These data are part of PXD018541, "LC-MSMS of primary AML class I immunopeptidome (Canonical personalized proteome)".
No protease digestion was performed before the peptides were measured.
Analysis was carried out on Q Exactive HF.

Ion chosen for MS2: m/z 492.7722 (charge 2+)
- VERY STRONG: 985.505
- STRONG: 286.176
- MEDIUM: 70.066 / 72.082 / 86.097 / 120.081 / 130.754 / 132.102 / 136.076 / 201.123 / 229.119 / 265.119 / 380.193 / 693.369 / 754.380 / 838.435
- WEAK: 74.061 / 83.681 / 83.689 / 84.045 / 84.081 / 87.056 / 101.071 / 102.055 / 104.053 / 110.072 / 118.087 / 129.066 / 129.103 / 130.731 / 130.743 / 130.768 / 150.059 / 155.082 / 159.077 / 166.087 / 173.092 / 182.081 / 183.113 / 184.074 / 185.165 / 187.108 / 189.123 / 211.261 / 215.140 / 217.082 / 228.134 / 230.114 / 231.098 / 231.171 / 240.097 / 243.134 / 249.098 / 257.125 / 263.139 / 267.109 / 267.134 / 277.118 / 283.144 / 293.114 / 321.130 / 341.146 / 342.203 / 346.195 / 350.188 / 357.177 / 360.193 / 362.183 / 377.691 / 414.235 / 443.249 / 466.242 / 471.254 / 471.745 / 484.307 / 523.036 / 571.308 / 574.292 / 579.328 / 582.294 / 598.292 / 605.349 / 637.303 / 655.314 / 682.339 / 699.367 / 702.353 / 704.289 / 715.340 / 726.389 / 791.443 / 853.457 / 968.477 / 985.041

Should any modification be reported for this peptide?
No modification to report.

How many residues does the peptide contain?
A total of 9 residues.

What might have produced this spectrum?
VEITQQPGL
Confidence: very high
Lower-ranked matches: n/a

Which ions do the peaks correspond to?
  132.10 y(1)
  189.12 y(2)
  286.18 y(3)
  414.24 y(4)
  229.12 b(2)
  342.20 b(3)
  443.25 b(4)
  571.31 b(5)
  699.37 b(6)
  682.34 b(6)-NH3
  201.12 a(2)
  471.25 int. ITQQ
  70.07 imm P
  72.08 imm V
  74.06 imm T
  84.05 imm E-H2O
  86.10 imm L/I
  101.07 imm Q
  102.06 imm E